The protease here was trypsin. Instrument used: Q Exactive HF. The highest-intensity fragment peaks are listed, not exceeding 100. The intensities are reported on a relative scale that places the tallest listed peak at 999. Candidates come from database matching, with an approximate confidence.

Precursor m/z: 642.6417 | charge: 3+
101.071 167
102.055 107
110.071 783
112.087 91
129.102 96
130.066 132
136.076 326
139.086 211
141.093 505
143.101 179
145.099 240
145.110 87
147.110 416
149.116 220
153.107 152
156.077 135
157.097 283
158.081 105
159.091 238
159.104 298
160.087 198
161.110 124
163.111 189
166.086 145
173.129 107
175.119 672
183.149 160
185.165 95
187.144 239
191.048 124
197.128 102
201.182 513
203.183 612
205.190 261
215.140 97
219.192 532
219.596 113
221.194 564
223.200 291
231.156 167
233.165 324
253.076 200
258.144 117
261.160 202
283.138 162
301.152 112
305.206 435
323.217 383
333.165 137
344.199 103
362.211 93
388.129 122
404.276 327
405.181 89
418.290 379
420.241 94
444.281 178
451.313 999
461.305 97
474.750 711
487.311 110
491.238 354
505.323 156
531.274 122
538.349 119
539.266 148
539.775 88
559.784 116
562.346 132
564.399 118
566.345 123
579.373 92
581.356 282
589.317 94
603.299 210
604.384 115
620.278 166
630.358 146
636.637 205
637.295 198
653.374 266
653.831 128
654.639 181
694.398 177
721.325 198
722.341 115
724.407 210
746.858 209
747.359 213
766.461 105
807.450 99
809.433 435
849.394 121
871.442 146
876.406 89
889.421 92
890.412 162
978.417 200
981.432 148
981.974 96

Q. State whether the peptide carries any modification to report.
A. Yes. Modification entry: an iTRAQ 8-plex tag on the N-terminus.

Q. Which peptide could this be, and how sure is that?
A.
#1 (itraq8)-RWWDEQTEGMQR (99%)

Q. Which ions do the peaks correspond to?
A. 474.750 is b4(2+) | 175.119 is y1 | 491.238 is y4 | 159.091 is imm W | 747.359 is b9(2+)+i | 603.299 is b6(2+) | 746.858 is b9(2+) | 636.637 is precursor-H2O(3+) | 978.417 is y8 | 721.325 is y6 | 101.071 is imm Q | 231.156 is b1(2+) | 620.278 is y5 | 539.266 is b5(2+) | 630.358 is b2-NH3 | 653.831 is b7(2+) | 849.394 is y7 | 102.055 is imm E | 461.305 is b1 | 112.087 is imm R-NH3 | 876.406 is b11(2+)

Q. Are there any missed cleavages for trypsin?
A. missed=1; after R1.

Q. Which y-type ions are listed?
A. y1, y4, y5, y6, y7 and y8.

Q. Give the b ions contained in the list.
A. b1, b4, b5, b6, b7, b9 and b11.